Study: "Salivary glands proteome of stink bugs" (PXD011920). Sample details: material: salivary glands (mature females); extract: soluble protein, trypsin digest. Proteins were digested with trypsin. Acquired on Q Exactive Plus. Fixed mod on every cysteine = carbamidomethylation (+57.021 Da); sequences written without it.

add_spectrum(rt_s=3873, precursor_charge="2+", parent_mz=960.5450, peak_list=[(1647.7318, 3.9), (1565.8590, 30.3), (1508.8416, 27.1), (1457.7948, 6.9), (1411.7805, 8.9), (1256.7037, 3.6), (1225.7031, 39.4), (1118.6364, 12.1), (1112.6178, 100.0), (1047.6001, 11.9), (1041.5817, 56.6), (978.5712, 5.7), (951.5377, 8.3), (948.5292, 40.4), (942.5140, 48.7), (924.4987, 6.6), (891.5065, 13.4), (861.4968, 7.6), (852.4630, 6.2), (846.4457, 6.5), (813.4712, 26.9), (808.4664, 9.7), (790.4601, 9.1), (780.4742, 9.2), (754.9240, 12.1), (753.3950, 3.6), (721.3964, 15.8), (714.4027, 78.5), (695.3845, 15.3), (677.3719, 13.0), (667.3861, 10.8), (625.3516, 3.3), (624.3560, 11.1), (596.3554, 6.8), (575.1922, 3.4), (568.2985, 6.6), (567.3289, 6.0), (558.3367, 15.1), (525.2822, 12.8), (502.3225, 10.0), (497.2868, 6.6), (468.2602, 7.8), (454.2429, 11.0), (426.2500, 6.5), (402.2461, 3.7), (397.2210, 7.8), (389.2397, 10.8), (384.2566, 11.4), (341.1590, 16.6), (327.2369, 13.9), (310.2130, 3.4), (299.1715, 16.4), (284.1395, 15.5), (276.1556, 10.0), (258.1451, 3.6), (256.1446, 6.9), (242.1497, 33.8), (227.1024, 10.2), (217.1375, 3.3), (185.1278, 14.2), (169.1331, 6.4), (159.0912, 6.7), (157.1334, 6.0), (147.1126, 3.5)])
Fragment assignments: {"y(1) +K": 147.1126, "y(2) +E": 276.1556, "y(3) +I": 389.2397, "y(4) +L": 502.3225, "y(6) +PD": 714.4027, "y(7) +V": 813.4712, "y(8) +E": 942.5140, "y(9) +V": 1041.5817, "y(10) +A": 1112.6178, "y(11) +L": 1225.7031, "y(12) +W": 1411.7805, "y(13) +P": 1508.8416, "y(13)^2+": 754.9240, "y(14) +G": 1565.8590, "b(2) +AL": 185.1278, "b(3) +G": 242.1497, "b(7)": 695.3845, "b(8) +L": 808.4664, "b(10) +AV": 978.5712, "y(2)-18": 258.1451, "y(8)-18": 924.4987, "b(7)-18": 677.3719, "b(8)-18": 790.4601, "b(9)-18": 861.4968, "a(2)": 157.1334, "a(8)": 780.4742, "precursor-18^2+": 951.5377, "PW-28 internal": 256.1446, "PW internal": 284.1395, "GPW internal": 341.1590, "PWL internal": 397.2210, "LGPW internal": 454.2429, "PWLA internal": 468.2602, "PWLAV internal": 567.3289, "PDLIE internal": 568.2985, "imm(W)": 159.0912}
ID: ALGLGPWLAVEVPDLIEK
ID confidence: firm, 99%
Modifications: none; Calculated mass: 1919.0768 Da; Precursor mass error: -0.7 ppm; Explained intensity: 72%; Bond coverage: 15 of 17; Observed mass: 1919.075 Da; Peptide ends: one end was not made by the enzyme; Residues whose order the peaks leave open: A1-L2, P13-D14